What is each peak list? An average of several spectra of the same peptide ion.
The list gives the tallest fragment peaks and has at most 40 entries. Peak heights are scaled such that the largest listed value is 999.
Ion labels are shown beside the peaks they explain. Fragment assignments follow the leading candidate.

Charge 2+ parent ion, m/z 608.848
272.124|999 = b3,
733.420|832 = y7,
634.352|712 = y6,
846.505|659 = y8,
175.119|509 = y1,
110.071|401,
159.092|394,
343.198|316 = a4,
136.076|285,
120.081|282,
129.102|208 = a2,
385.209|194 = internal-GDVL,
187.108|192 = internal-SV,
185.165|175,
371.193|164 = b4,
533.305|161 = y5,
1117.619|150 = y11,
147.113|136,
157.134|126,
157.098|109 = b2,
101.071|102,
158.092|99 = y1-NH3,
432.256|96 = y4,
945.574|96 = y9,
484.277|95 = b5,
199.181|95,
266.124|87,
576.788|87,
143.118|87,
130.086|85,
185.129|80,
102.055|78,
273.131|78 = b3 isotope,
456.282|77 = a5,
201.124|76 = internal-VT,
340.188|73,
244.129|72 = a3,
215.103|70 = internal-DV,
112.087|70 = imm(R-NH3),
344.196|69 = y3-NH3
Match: VGDVLVTTASVR
Reliability: almost certain
Modified residues: none | Molecular formula: C52H93N15O18 | Monoisotopic mass: 1215.6823 Da | Share of listed intensity explained: 70% | Bond coverage: 9 of 11 | Protein's organism: Escherichia coli | Order taken from the database: A9-V11

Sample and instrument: Biological source: Escherichia coli. Spectra were acquired by HCD fragmentation.